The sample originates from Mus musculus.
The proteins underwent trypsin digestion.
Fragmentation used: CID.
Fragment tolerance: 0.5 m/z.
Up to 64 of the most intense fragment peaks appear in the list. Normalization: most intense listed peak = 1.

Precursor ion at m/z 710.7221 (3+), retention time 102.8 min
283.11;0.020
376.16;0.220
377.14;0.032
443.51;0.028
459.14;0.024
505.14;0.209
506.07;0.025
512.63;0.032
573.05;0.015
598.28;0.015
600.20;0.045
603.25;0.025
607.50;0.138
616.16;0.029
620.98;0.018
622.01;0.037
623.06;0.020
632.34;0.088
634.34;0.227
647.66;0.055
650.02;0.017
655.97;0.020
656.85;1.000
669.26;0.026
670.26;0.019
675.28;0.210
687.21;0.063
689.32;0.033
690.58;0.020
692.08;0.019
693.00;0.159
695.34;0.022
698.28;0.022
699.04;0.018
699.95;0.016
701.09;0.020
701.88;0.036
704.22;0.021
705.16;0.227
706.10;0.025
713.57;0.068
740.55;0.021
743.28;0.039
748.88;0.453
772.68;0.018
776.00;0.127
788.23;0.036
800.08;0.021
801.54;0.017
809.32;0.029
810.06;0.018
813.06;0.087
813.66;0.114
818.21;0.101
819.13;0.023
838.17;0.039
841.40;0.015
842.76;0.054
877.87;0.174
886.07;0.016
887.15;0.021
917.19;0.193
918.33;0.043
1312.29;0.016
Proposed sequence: (tmt)-AAGEVMEPANLLAEEK(tmt)
Certainty: fairly high
Other candidates: none found
Chemical formula: C87[13C]8H158N20[15N]2O30S
Matched intensity: 69%
Backbone bonds with an ion: 8 of 15
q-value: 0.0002
Protein match: V-type proton ATPase subunit D (Atp6v1d, P57746)
Protein positions: 225-240
Protein's organism: Mus musculus
Stretches of unproven order: A1-M6, P8-N10
Explained peaks:
283.11;0.020 [?]
376.16;0.220 [y1]
377.14;0.032 [y1+i]
443.51;0.028 [?]
459.14;0.024 [?]
505.14;0.209 [y2]
506.07;0.025 [y2+i]
512.63;0.032 [?]
573.05;0.015 [?]
598.28;0.015 [?]
600.20;0.045 [b10^2]
603.25;0.025 [?]
607.50;0.138 [y9^2]
616.16;0.029 [y3-H2O]
620.98;0.018 [?]
622.01;0.037 [?]
623.06;0.020 [?]
632.34;0.088 [?]
634.34;0.227 [y3]
647.66;0.055 [b11-H2O^2]
650.02;0.017 [?]
655.97;0.020 [?]
656.85;1.000 [b11^2]
669.26;0.026 [?]
670.26;0.019 [?]
675.28;0.210 [?]
687.21;0.063 [y4-H2O]
689.32;0.033 [?]
690.58;0.020 [?]
692.08;0.019 [?]
693.00;0.159 [?]
695.34;0.022 [?]
698.28;0.022 [?]
699.04;0.018 [?]
699.95;0.016 [?]
701.09;0.020 [?]
701.88;0.036 [?]
704.22;0.021 [b12-H2O^2]
705.16;0.227 [y4]
706.10;0.025 [y4+i]
713.57;0.068 [?]
740.55;0.021 [?]
743.28;0.039 [?]
748.88;0.453 [b13^2]
772.68;0.018 [?]
776.00;0.127 [?]
788.23;0.036 [b6]
800.08;0.021 [?]
801.54;0.017 [?]
809.32;0.029 [?]
810.06;0.018 [?]
813.06;0.087 [?]
813.66;0.114 [b14^2]
818.21;0.101 [y5]
819.13;0.023 [y5+i]
838.17;0.039 [?]
841.40;0.015 [?]
842.76;0.054 [?]
877.87;0.174 [b15^2]
886.07;0.016 [?]
887.15;0.021 [?]
917.19;0.193 [b7]
918.33;0.043 [b7+i]
1312.29;0.016 [?]